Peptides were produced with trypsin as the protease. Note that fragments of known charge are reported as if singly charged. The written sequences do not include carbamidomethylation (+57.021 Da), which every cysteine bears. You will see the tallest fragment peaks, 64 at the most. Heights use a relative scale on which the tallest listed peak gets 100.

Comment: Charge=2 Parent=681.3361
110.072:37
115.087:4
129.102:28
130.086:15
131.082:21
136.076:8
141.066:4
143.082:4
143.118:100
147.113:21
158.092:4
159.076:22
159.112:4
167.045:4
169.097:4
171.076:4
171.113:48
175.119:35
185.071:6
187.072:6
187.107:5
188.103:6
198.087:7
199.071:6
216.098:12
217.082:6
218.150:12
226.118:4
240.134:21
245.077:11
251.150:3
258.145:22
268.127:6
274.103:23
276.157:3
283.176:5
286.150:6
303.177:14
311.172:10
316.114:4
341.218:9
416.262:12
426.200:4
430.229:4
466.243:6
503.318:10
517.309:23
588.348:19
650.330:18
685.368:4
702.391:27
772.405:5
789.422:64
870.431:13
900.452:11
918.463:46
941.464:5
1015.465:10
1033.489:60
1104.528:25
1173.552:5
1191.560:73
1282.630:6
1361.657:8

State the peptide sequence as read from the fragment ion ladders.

For the precursor at m/z 681.3361 in charge state 2+, the neutral mass is 1360.658 Da.

y ions, from the C-terminus, starting at water plus a proton (19.018):
y1 175.119: +156.101 = R
y2 303.177: +128.058 = Q
y3 416.262: +113.085 = L/I
y4 517.309: +101.047 = T
y5 588.348: +71.039 = A
y6 702.391: +114.043 = N
y7 789.422: +87.031 = S
y8 918.463: +129.041 = E
y9 1033.489: +115.026 = D
y10 1104.528: +71.039 = A
y11 1191.560: +87.032 = S
Whole peptide (MH+) minus the last y ion: 170.10 = maybe A + V, or G + L/I; order not shown

We read the b series from the N-terminus, starting from a proton (1.007):
b2 171.113: +170.106 = maybe A + V, or G + L/I; order not shown
b3 258.145: +87.032 = S

Combined: <gap 170.106>SADESNATLQR. These steps give only the mass of each gap. Read L as L or I.

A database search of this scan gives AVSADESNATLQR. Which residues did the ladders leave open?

- AV: calculated 170.106, observed 170.106
Its calculated mass is 1360.658 Da, and the precursor gives 1360.658.

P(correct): 99%
Assigned peaks:
internal SA-CO	131.082
internal SA-H2O	141.066
a_2	143.118
y_1-NH3	158.092
internal SA	159.076
internal VS-CO	159.112
internal VS-H2O	169.097
b_2	171.113
y_1	175.119
internal AD	187.072
internal VS	187.107
internal ES-H2O	199.071
internal ES	217.082
b_3-H2O	240.134
internal DE	245.077
b_3	258.145
internal SAD	274.103
y_2-NH3	286.150
y_2	303.177
b_4-H2O	311.172
internal ADE	316.114
y_3	416.262
b_5-H2O	426.200
y_4	517.309
y_5	588.348
y_6-NH3	685.368
y_6	702.391
y_7	789.422
y_8-H2O	900.452
y_8	918.463
y_9	1033.489
y_10	1104.528
y_11-H2O	1173.552
y_11	1191.560